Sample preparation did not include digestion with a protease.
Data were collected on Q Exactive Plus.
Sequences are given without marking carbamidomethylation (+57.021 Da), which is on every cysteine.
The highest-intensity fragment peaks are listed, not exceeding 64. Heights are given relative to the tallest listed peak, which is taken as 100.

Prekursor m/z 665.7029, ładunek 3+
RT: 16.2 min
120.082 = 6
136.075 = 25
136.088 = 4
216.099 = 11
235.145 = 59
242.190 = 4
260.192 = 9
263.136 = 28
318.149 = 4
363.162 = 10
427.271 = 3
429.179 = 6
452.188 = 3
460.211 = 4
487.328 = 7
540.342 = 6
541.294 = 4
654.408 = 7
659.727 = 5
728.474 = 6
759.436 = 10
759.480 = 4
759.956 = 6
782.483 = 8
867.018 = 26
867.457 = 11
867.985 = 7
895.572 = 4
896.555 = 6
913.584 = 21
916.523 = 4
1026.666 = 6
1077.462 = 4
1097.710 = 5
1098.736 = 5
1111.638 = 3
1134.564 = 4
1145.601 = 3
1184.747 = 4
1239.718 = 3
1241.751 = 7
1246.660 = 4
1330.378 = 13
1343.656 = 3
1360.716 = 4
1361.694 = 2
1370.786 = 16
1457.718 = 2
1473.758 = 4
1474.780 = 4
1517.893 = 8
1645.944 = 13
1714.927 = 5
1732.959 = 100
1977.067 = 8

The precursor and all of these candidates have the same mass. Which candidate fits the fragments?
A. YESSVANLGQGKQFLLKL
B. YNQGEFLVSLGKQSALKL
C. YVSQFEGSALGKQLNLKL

C, YVSQFEGSALGKQLNLKL.

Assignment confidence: almost certain, 99%
Assignments:
y2 260.19
y4 487.33
y6 728.47
y8 913.58
y9 1026.67
y10 1097.71
y11 1184.75
y12 1241.75
y13 1370.79
y14 1517.89
y14++ 759.44
y15 1645.94
y16 1732.96
y17++ 916.52
b2 263.14
y8-NH3 896.56
y16-H2O 1714.93
b4-H2O 460.21
a2 235.15
internal SQ 216.10
imm(F) 120.08
imm(Y) 136.08